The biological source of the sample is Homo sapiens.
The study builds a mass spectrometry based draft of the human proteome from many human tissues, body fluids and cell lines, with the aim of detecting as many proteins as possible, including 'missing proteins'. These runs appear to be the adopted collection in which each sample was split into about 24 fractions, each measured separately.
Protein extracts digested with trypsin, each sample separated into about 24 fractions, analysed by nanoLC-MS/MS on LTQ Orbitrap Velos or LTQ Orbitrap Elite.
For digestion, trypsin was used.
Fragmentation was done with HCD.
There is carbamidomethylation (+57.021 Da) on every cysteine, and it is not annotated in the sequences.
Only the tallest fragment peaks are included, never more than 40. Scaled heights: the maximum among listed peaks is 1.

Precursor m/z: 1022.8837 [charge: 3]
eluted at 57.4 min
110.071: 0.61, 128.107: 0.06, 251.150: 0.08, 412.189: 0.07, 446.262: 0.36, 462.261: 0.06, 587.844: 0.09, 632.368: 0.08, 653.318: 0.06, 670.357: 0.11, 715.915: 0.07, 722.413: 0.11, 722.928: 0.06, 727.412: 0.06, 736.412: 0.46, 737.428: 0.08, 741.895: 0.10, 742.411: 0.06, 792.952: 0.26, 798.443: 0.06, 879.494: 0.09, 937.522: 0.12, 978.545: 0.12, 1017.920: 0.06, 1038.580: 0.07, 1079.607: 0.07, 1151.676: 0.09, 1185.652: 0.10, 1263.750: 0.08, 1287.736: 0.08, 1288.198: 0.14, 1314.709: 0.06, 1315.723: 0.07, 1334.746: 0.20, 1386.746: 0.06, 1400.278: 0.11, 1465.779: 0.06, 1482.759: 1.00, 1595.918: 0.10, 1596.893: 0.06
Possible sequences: {"(ac)-LLSHCLLVTLAAHLPAEFTPAVHASLDK": 0.90}
Theoretical neutral mass: 3065.6372 Da
Precursor mass error: -2.6 ppm
Precursor neutral mass: 3065.629 Da
Stretches of unproven order: L1-C5, L10-A11, P15-E17, P20-V22, H23-A24, S25-K28
Annotation:
110.071: 0.61 "imm H", 128.107: 0.06 "a1", 251.150: 0.08 "n/a", 412.189: 0.07 "n/a", 446.262: 0.36 "n/a", 462.261: 0.06 "y4", 587.844: 0.09 "b10-H2O++", 632.368: 0.08 "b11++", 653.318: 0.06 "b5", 670.357: 0.11 "y6", 715.915: 0.07 "n/a", 722.413: 0.11 "n/a", 722.928: 0.06 "n/a", 727.412: 0.06 "b13-H2O++", 736.412: 0.46 "b13++", 737.428: 0.08 "n/a", 741.895: 0.10 "y14++", 742.411: 0.06 "n/a", 792.952: 0.26 "b14++", 798.443: 0.06 "y15++", 879.494: 0.09 "b7", 937.522: 0.12 "y9", 978.545: 0.12 "b8", 1017.920: 0.06 "n/a", 1038.580: 0.07 "y10", 1079.607: 0.07 "b9", 1151.676: 0.09 "n/a", 1185.652: 0.10 "y11", 1263.750: 0.08 "n/a", 1287.736: 0.08 "n/a", 1288.198: 0.14 "n/a", 1314.709: 0.06 "n/a", 1315.723: 0.07 "n/a", 1334.746: 0.20 "b12", 1386.746: 0.06 "n/a", 1400.278: 0.11 "n/a", 1465.779: 0.06 "n/a", 1482.759: 1.00 "y14", 1595.918: 0.10 "n/a", 1596.893: 0.06 "n/a"